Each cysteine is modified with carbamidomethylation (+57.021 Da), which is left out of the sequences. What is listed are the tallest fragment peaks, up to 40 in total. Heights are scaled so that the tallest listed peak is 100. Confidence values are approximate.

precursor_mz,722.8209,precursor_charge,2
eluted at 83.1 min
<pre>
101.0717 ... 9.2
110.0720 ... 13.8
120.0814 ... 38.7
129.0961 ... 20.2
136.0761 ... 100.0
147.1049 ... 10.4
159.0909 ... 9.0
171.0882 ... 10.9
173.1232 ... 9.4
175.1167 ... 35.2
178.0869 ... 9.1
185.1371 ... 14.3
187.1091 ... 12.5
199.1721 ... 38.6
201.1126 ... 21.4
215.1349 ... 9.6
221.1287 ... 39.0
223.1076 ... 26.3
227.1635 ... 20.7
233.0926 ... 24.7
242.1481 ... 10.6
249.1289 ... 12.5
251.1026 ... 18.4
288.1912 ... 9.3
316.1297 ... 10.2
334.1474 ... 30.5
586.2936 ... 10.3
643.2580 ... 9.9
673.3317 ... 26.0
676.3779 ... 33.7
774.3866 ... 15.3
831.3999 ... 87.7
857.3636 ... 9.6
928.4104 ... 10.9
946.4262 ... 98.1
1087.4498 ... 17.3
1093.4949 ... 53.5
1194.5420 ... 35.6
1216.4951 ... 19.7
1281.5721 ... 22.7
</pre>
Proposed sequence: YSTFDGTSYTFR
Estimated probability: 99%
Modifications: none
Elemental formula: C66H89N15O22
Calculated monoisotopic mass: 1443.6307 Da
Precursor error: -2.4 ppm
Bond coverage: 8 of 11
Source protein: Mucin-5B (MUC5B, Q9HC84)
Position in protein: 5083-5094
Precursor neutral mass: 1443.627 Da
Fragment assignments:
<pre>
101.0717 ... 9.2 [?]
110.0720 ... 13.8 [?]
120.0814 ... 38.7 [Imm-F]
129.0961 ... 20.2 [?]
136.0761 ... 100.0 [Imm-Y]
147.1049 ... 10.4 [?]
159.0909 ... 9.0 [?]
171.0882 ... 10.9 [?]
173.1232 ... 9.4 [?]
175.1167 ... 35.2 [y1]
178.0869 ... 9.1 [?]
185.1371 ... 14.3 [?]
187.1091 ... 12.5 [?]
199.1721 ... 38.6 [?]
201.1126 ... 21.4 [?]
215.1349 ... 9.6 [?]
221.1287 ... 39.0 [?]
223.1076 ... 26.3 [a2]
227.1635 ... 20.7 [?]
233.0926 ... 24.7 [b2-18]
242.1481 ... 10.6 [?]
249.1289 ... 12.5 [?]
251.1026 ... 18.4 [b2]
288.1912 ... 9.3 [?]
316.1297 ... 10.2 [?]
334.1474 ... 30.5 [?]
586.2936 ... 10.3 [y4]
643.2580 ... 9.9 [?]
673.3317 ... 26.0 [y5]
676.3779 ... 33.7 [?]
774.3866 ... 15.3 [?]
831.3999 ... 87.7 [y7]
857.3636 ... 9.6 [?]
928.4104 ... 10.9 [y8-18]
946.4262 ... 98.1 [y8]
1087.4498 ... 17.3 [?]
1093.4949 ... 53.5 [y9]
1194.5420 ... 35.6 [y10]
1216.4951 ... 19.7 [?]
1281.5721 ... 22.7 [y11]
</pre>

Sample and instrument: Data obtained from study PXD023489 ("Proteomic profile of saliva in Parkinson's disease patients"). Sample organism: Homo sapiens. Sample conditions: material: saliva. Peptides were generated by digestion with trypsin. Measurements were performed with Q Exactive as the instrument.